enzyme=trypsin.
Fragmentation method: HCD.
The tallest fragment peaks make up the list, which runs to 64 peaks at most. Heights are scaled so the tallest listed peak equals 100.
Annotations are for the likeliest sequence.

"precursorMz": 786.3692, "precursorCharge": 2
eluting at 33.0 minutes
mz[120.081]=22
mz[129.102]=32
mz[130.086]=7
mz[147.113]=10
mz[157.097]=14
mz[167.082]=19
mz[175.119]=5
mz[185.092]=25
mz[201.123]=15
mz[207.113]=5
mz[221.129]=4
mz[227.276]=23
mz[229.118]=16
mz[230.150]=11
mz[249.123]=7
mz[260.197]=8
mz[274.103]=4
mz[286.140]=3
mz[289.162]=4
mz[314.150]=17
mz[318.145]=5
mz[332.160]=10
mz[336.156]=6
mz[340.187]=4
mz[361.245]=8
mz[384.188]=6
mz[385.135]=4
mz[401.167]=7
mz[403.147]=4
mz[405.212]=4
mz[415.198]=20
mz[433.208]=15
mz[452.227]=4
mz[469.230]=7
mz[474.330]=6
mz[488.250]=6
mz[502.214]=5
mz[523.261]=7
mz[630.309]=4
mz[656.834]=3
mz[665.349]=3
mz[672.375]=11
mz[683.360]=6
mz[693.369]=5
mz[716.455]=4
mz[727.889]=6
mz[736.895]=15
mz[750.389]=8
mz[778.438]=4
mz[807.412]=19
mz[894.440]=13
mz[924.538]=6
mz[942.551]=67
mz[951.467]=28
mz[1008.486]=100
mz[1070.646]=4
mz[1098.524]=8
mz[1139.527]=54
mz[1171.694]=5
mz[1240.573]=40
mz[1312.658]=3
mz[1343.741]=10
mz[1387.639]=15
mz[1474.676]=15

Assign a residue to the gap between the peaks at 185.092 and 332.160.
The difference is 147.068, which corresponds to phenylalanine (F), residue mass 147.068.

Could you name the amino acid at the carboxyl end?
R, arginine.

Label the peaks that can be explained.
- 175.119: y1+ +R
- 289.162: y2+ +N
- 452.227: y3+ +Y
- 523.261: y4+ +A
- 693.369: y6+ +GI
- 750.389: y7+ +G
- 807.412: y8+ +G
- 894.440: y9+ +S
- 951.467: y10+ +G
- 1008.486: y11+ +G
- 1139.527: y12+ +M
- 1240.573: y13+ +T
- 1387.639: y14+ +F
- 1474.676: y15+ +S
- 185.092: b2+ +PS
- 332.160: b3+ +F
- 433.208: b4+ +T
- 167.082: b2-H2O+
- 314.150: b3-H2O+
- 415.198: b4-H2O+
- 157.097: a2+
- 405.212: a4+
- 221.129: int FT-CO
- 249.123: int FT
- 318.145: int SFT-H2O
- 336.156: int SFT
- 120.081: imm. F

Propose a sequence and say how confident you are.
PSFTMGGSGGGIAYNR
P(correct): 99%

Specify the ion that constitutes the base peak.
The ion observed at m/z 1008.486 is y11+. It represents the last 11 residues (GGSGGGIAYNR), charge 1+.

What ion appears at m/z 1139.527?
m/z 1139.527, ion y12+, the last 12 residues (MGGSGGGIAYNR), charge 1+.

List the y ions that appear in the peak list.
y1, y2, y3, y4, y6, y7, y8, y9, y10, y11, y12, y13, y14 and y15.